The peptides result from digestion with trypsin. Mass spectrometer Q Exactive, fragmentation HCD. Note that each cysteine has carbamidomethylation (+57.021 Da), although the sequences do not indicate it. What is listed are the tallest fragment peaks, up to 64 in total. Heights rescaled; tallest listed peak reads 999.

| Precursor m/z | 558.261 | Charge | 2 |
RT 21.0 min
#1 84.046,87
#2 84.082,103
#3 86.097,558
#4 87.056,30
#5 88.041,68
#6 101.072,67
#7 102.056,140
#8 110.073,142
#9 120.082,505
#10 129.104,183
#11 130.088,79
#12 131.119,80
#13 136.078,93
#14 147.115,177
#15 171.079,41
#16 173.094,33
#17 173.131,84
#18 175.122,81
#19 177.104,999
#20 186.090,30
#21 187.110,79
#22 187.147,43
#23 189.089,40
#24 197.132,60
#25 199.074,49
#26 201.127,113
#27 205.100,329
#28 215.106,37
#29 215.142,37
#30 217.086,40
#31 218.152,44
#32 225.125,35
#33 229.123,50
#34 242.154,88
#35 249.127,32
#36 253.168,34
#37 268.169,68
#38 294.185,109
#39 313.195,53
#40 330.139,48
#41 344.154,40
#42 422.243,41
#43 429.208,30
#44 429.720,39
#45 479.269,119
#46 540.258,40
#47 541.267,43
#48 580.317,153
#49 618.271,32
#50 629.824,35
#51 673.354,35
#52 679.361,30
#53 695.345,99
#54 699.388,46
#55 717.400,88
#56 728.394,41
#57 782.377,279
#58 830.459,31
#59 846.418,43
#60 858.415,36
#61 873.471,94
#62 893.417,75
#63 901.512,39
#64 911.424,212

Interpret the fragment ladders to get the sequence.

The 2+ precursor ion, m/z 558.261, has neutral mass 1114.507 Da.

y fragments, read from the C-terminus, starting with one water and one proton (19.018):
y1 147.115: +128.097 = K
y2 294.185: +147.070 = F
y ion 422.243: +128.058 = perhaps Q, or A + G (order unknown)
y ion 479.269: +57.026 = G
y ion 580.317: +101.048 = T
y ion 695.345: +115.028 = D
y ion 782.377: +87.032 = S
y ion 911.424: +129.047 = E
Delta mass, final y ion to intact peptide (MH+): 204.09 = perhaps F + G (order unknown)

These steps get as far as <204.09>ESDTG<128.058>FK, leaving the gaps open.

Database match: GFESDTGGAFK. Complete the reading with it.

204.09 = GF (calculated 204.090)
128.058 = GA (calculated 128.059)
Peptide mass: 1114.493 Da (calculated).

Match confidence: 0.99
Marked peaks:
| m/z | ion |
|---|---|
| 147.115 | y1 |
| 294.185 | y2 |
| 422.243 | y4 |
| 479.269 | y5 |
| 580.317 | y6 |
| 695.345 | y7 |
| 782.377 | y8 |
| 911.424 | y9 |
| 205.100 | b2 |
| 129.104 | y1-18 |
| 130.088 | y1-17 |
| 893.417 | y9-18 |
| 177.104 | a2 |
| 186.090 | internal GGA |
| 189.089 | internal ES-28 |
| 199.074 | internal ES-18 |
| 217.086 | internal ES |
| 84.046 | imm(E-18) |
| 84.082 | imm(K-17) |
| 88.041 | imm(D) |
| 102.056 | imm(E) |
| 120.082 | imm(F) |